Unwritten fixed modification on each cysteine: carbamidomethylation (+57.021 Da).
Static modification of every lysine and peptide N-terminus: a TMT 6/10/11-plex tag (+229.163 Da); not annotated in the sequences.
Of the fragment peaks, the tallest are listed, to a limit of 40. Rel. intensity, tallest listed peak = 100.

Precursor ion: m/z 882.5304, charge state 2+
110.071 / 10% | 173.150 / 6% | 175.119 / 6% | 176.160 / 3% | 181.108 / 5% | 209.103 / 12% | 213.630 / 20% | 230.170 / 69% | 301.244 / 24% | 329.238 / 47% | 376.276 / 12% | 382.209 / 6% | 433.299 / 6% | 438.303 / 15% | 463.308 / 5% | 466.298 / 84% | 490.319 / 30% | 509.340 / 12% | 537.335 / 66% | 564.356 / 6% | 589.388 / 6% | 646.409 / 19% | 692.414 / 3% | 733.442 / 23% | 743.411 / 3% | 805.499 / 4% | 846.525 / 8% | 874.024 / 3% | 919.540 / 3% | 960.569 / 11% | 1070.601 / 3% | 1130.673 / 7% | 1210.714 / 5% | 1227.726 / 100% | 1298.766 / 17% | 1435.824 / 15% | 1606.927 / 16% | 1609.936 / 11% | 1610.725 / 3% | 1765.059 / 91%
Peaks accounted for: 110.071 = imm(H); 181.108 = int HA-28; 209.103 = int HA; 230.170 = cleaved tag; 301.244 = a1; 329.238 = b1; 376.276 = y1; 382.209 = int PGLN; 433.299 = y2; 438.303 = a2; 466.298 = b2; 490.319 = y3; 509.340 = a3; 537.335 = b3; 589.388 = y4; 646.409 = y5; 733.442 = y6; 846.525 = y7; 874.024 = precursor-17(2+); 960.569 = y8; 1130.673 = y10; 1227.726 = y11; 1298.766 = y12; 1435.824 = y13
Match: VHAPGLNLSGVGGK (very high, 99%)
PTMs: only the fixed ones
Molecular formula: C73[13C]8H136N20[15N]2O21
Calculated mass: 1763.0459 Da
Mass error: +0.2 ppm
Share of listed intensity explained: 76%
Backbone bonds with an ion: 12 of 13
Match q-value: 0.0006
Organism: Homo sapiens
Precursor neutral mass: 1763.046 Da

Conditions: Source organism: Homo sapiens. The sample: material: esophageal biopsy; multiplexed: Barrett's esophagus, paired adjacent normal and non-Barrett's control biopsies. Peptides were produced with trypsin as the protease. The mass spectrometer was Q Exactive HF-X. Where isotope peaks gave a fragment's charge, it was converted to its singly charged m/z.